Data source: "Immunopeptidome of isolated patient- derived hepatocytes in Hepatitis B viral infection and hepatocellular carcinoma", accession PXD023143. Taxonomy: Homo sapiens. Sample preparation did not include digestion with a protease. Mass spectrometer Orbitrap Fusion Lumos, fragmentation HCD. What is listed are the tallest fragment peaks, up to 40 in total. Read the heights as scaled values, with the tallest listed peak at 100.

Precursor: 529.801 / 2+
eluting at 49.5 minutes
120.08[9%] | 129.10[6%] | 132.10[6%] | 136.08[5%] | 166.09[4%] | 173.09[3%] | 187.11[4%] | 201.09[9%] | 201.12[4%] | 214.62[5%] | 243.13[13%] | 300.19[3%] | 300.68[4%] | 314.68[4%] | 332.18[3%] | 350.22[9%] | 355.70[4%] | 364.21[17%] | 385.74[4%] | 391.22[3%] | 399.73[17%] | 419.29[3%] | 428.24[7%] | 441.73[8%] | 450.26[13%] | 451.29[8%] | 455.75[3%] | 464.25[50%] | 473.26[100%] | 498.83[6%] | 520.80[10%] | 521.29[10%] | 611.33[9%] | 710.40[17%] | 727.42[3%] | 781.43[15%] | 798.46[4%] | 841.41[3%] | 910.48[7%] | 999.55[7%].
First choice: RRDSIVAEL (confidence 99%)
Mods: none | Chemical formula: C44H79N15O15 | Theoretical neutral mass: 1057.5880 Da | Share of listed intensity explained: 53% | Cleavages seen: 5 of 8 | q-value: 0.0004 | From protein: Coatomer subunit epsilon (COPE, O14579) | Neutral mass: 1057.587 Da | Residues the ladder does not order: R1-D3, S4-I5
Ions assigned: y1 132.10, internal AE-CO 173.09, internal AE 201.09, internal SI 201.12, y2-H2O 243.13, internal SIV 300.19, b5++ 314.68, y3 332.18, b6-NH3++ 355.70, b6++ 364.21, b7-NH3++ 391.22, b7++ 399.73, b3 428.24, b8-NH3++ 455.75, b8++ 464.25, p-H2O++ 520.80, p-NH3++ 521.29, b5-NH3 611.33, b6-NH3 710.40, b6 727.42, b7-NH3 781.43, b7 798.46, b8-NH3 910.48